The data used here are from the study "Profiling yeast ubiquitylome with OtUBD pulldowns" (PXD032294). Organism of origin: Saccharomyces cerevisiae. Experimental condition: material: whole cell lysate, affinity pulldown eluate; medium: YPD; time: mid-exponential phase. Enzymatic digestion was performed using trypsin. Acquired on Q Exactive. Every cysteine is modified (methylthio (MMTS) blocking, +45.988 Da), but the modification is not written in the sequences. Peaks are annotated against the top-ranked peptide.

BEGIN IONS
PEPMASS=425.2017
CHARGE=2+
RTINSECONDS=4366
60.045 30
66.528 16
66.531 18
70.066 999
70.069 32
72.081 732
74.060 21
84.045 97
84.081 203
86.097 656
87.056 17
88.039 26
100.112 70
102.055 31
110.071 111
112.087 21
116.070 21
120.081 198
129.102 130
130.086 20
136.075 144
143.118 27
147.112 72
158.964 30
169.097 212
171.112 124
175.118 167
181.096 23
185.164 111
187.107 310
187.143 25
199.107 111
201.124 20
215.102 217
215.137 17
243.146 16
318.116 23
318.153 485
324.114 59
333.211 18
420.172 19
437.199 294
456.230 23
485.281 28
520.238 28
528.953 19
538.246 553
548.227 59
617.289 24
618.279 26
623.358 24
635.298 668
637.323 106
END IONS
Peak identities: 70.07 P immonium, 72.08 V immonium, 74.06 T immonium, 86.10 L/I immonium, 88.04 D immonium, 112.09 R-NH3 immonium, 171.11 PT-CO internal, 175.12 y1, 181.10 PT-H2O internal, 187.11 a2, 187.14 TL-CO internal, 199.11 PT internal, 215.10 b2, 215.14 TL internal, 318.15 y5^2, 324.11 y2, 420.17 y3-NH3, 437.20 y3, 520.24 y4-H2O, 538.25 y4, 617.29 y5-H2O, 635.30 y5
Possible identities:
1) VDPTLCR (confidence 99%)
Mods: only the fixed ones
Elemental formula: C34H60N10O11S2
Monoisotopic mass: 848.3884 Da
Precursor mass error: +0.5 ppm
Protein: Eukaryotic translation initiation factor 2 subunit gamma (GCD11, P32481)
Position in protein: 402-408
Species: Saccharomyces cerevisiae
Neutral mass: 848.389 Da